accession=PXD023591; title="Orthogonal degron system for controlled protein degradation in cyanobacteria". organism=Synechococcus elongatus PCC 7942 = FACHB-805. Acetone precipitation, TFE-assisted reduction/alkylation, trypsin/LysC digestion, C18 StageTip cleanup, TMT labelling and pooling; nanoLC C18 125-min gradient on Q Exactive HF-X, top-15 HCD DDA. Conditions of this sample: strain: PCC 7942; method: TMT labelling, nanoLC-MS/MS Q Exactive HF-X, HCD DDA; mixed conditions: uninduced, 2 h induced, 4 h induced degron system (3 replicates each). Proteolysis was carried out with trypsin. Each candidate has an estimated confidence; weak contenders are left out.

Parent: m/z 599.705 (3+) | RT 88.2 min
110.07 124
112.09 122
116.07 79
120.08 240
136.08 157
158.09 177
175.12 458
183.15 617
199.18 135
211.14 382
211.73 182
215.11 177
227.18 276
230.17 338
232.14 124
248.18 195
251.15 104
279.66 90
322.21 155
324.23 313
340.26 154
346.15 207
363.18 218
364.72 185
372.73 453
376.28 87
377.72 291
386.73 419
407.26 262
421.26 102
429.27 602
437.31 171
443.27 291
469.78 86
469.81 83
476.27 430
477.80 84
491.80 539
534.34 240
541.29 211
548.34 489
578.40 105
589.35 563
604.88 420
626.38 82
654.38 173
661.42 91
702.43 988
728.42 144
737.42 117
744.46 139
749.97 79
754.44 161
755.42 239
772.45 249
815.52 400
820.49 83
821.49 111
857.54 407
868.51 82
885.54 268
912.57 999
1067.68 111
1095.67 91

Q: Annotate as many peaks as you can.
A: y1 at 175.12, y2 at 232.14, y3 at 363.18, y4 at 476.27, y5 at 589.35, y6 at 702.43, y7 at 815.52, y8 at 912.57, b2 2+ at 251.15, b3 2+ at 279.66, b5 at 772.45, b5 2+ at 386.73, b6 at 885.54, b6 2+ at 443.27, b7 2+ at 491.80, b8 at 1095.67, b8 2+ at 548.34, b9 2+ at 604.88, b10 2+ at 661.42, y1-NH3 at 158.09, y2-NH3 at 215.11, y3-NH3 at 346.15, b3-NH3 at 541.29, b4-NH3 at 654.38, b5-H2O at 754.44, b5-NH3 at 755.42, b5-H2O 2+ at 377.72, b6-NH3 at 868.51, a5 at 744.46, a6 at 857.54, a8 at 1067.68, int. IP-CO at 183.15, int. IL-CO at 199.18, int. IP at 211.14, int. IL at 227.18, int. IPI at 324.23, int. ILL at 340.26, int. IPIL at 437.31, imm(R-NH3) at 112.09, cleaved tag at 230.17

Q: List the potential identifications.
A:
#1 [TMT6plex]-DRGLTIPILLLMGR: almost certain, 99%

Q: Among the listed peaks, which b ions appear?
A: b2, b3, b5, b6, b7, b8, b9 and b10.

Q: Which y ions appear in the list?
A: y1, y2, y3, y4, y5, y6, y7 and y8.

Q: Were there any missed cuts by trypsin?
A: 1 missed, following R2.

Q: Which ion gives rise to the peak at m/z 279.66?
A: What appears at m/z 279.66 is b3 2+, namely the first 3 residues (DRG), charge 2+.